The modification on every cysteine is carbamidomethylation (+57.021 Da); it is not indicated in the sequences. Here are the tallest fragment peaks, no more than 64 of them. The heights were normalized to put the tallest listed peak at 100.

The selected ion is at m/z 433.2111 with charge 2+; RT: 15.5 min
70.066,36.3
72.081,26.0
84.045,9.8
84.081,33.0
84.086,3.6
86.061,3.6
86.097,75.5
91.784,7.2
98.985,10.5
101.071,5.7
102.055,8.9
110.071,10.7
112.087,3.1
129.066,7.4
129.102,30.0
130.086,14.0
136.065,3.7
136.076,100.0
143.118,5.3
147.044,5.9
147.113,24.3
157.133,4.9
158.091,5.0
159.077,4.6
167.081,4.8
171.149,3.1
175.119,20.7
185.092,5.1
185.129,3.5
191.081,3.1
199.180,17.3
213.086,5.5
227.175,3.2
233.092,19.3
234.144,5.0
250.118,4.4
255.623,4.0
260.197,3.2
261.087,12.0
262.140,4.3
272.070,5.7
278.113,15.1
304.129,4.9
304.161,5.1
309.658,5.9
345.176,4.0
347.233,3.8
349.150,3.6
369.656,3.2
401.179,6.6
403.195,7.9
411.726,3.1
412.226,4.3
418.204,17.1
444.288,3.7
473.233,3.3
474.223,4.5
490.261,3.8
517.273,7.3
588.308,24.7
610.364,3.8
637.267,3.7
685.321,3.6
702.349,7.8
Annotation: {"y1": 175.119, "y2": 304.161, "y3": 418.204, "y4": 517.273, "y5": 588.308, "y6": 702.349, "b2": 278.113, "b3": 349.150, "y1-NH3": 158.091, "y3-NH3": 401.179, "y6-NH3": 685.321, "b2-NH3": 261.087, "a2": 250.118, "imm V": 72.081, "imm E-H2O": 84.045, "imm E": 102.055, "imm R-NH3": 112.087, "imm Y": 136.076}
Best match: YNAVNER, 99%
Modifications: none
Intensity explained: 39%
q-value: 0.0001
Observed mass: 864.408 Da
Stretches of unproven order: none

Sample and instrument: Organism: Mus musculus. The sample: material: retina; genotype: wild type; health: healthy; time: postnatal day 38; setting: dark rearing to postnatal day 28, then cyclic light rearing for 9 days; sex: female. Protein digestion was performed with trypsin. Spectra were acquired by HCD fragmentation; the instrument was Q Exactive.